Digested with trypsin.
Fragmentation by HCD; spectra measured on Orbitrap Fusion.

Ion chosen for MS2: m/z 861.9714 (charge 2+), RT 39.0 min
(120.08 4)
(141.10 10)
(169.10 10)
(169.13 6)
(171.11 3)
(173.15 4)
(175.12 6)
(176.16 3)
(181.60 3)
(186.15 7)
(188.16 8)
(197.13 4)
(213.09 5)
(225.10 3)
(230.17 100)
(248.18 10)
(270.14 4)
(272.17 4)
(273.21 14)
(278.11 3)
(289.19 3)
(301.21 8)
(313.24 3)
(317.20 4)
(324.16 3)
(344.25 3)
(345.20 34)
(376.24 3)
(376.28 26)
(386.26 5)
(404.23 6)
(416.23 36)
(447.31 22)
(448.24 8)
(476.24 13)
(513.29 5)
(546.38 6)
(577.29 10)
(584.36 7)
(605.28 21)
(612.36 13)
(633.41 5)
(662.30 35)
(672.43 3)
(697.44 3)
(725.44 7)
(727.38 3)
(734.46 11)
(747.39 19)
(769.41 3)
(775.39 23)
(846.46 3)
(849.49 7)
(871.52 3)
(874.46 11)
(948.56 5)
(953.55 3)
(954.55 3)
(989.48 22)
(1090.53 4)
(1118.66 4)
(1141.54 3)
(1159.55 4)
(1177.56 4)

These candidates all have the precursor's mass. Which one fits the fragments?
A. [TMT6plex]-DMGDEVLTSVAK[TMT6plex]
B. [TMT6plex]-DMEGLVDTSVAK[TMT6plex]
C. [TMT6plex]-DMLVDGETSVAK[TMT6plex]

B.

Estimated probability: 99%
Marked peaks:
y1 376.28
y2 447.31
y3 546.38
y4 633.41
y5 734.46
y6 849.49
y7 948.56
y9 1118.66
b1 345.20
b2 476.24
b3 605.28
b4 662.30
b5 775.39
b6 874.46
b7 989.48
b8 1090.53
b9 1177.56
b9-H2O 1159.55
a1 317.20
a2 448.24
a3 577.29
a5 747.39
a6 846.46
int(GL) 171.11
intact tag 230.17